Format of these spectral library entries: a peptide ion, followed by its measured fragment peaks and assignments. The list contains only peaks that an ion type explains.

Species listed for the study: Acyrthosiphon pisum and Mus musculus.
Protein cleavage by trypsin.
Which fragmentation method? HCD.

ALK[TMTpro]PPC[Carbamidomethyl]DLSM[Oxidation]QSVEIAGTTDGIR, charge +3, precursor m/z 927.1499
175.119   332 (y1) / 305.215   88 (intact tag) / 345.225   999 (y3) / 355.144   78 (internal PPC[Carbamidomethyl]) / 357.746   143 (b4^2+) /
373.118   108 (internal PC[Carbamidomethyl]D) / 470.171   411 (internal PPC[Carbamidomethyl]D) / 486.288   221 (b6^2+) / 543.801   390 (b7^2+) / 561.299   75 (y5) /
583.255   132 (internal PPC[Carbamidomethyl]DL) / 600.343   258 (b8^2+) / 617.431   665 (b3) / 643.859   176 (b9^2+) / 670.285   84 (internal PPC[Carbamidomethyl]DLS) /
717.378   86 (b10^2+) / 719.369   470 (y7) / 781.407   102 (b11^2+) / 790.406   752 (y8) / 816.415   87 (b12-17^2+) /
824.922   96 (b12^2+) / 903.490   498 (y9) / 905.815   80 (precursor-64^3+) / 938.978   89 (b14^2+) / 939.479   128 (b14^2+ M+1) /
1014.522   87 (y10-18) / 1032.534   761 (y10) / 1050.009   208 (y20-64^2+) / 1050.510   398 (y20-64^2+ M+1) / 1082.008   130 (y20^2+) /
1082.509   263 (y20^2+ M+1) / 1086.595   88 (b7) / 1131.601   406 (y11) / 1218.634   614 (y12) / 1329.669   157 (y13-17) /
1346.693   273 (y13) / 1429.729   178 (y14-64) / 1516.761   230 (y15-64) / 1629.845   90 (y16-64)
How sure: high, 99%

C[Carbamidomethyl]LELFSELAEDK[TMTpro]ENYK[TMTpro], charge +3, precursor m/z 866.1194
120.081   154 (immonium F) / 136.076   36 (immonium Y) / 215.139   69 (internal LE-28) / 217.082   35 (internal SE) / 225.123   30 (internal LE-18) /
243.134   133 (internal LE) / 246.127   995 (a2) / 274.122   553 (b2) / 305.214   110 (intact tag) / 356.218   44 (internal LEL) /
375.170   42 (a3) / 385.154   67 (b3-18) / 403.165   999 (b3) / 451.320   240 (y1) / 488.254   44 (a4) /
516.249   145 (b4) / 614.384   148 (y2) / 645.389   213 (y5^2+) / 702.903   153 (y6^2+) / 728.427   162 (y3) /
758.420   32 (y7-18^2+) / 767.424   185 (y7^2+) / 802.943   323 (y8^2+) / 857.469   121 (y4) / 859.485   214 (y9^2+) /
915.001   37 (y10-18^2+) / 924.006   108 (y10^2+) / 958.517   42 (y11-18^2+) / 967.522   344 (y11^2+) / 1032.051   37 (y12-18^2+) /
1041.057   259 (y12^2+) / 1097.599   98 (y13^2+) / 1162.120   54 (y14^2+)
How sure: high, 99%

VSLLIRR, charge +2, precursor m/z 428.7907
112.087   173 (immonium R-17) / 157.108   60 (y1-18) / 158.092   45 (y1-17) / 159.113   329 (a2) / 169.097   43 (b2-18) /
173.128   194 (internal SL-28) / 175.119   956 (y1) / 187.108   268 (b2) / 199.180   75 (internal LL-28) / 201.123   93 (internal SL) /
227.175   57 (internal LL) / 270.192   27 (internal IR) / 279.198   97 (y4^2+) / 282.181   248 (b3-18) / 300.192   70 (b3) /
314.193   55 (y2-17) / 314.207   76 (internal SLL) / 327.226   28 (y5-17^2+) / 331.220   64 (y2) / 335.740   264 (y5^2+) /
370.251   42 (y6-18^2+) / 379.256   633 (y6^2+) / 383.276   39 (internal LIR) / 385.281   33 (a4) / 413.276   50 (b4) /
419.785   221 (precursor-18^2+) / 444.304   176 (y3) / 496.360   51 (internal LLIR) / 540.361   495 (y4-17) / 557.388   255 (y4) /
653.445   388 (y5-17) / 654.466   62 (a6) / 670.472   185 (y5) / 682.461   176 (b6) / 739.493   60 (y6-18) /
740.477   999 (y6-17) / 757.504   440 (y6)
How sure: high, 98%

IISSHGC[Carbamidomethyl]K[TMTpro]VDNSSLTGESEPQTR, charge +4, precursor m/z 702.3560
110.071   189 (immonium H) / 159.076   149 (internal TG) / 175.119   221 (y1) / 187.071   57 (internal GE) / 199.181   65 (a2) /
226.119   68 (internal PQ) / 251.143   128 (y4^2+) / 276.167   73 (y2) / 404.225   66 (y3) / 484.251   173 (y4-17) /
501.278   953 (y4) / 594.330   158 (b8^2+) / 630.320   173 (y5) / 634.859   113 (b9-18^2+) / 643.864   80 (b9^2+) /
717.352   783 (y6) / 758.398   72 (b11^2+) / 758.901   83 (b11^2+ M+1) / 793.406   58 (b12-17^2+) / 801.913   70 (b12^2+) /
836.428   89 (b13-18^2+) / 836.923   102 (b13-17^2+) / 845.431   157 (b13^2+) / 846.390   210 (y7) / 885.403   59 (y8-18) /
901.974   66 (b14^2+) / 903.417   999 (y8) / 986.452   66 (y9-18) / 1004.464   826 (y9) / 1117.549   146 (y10)
How sure: high, 99%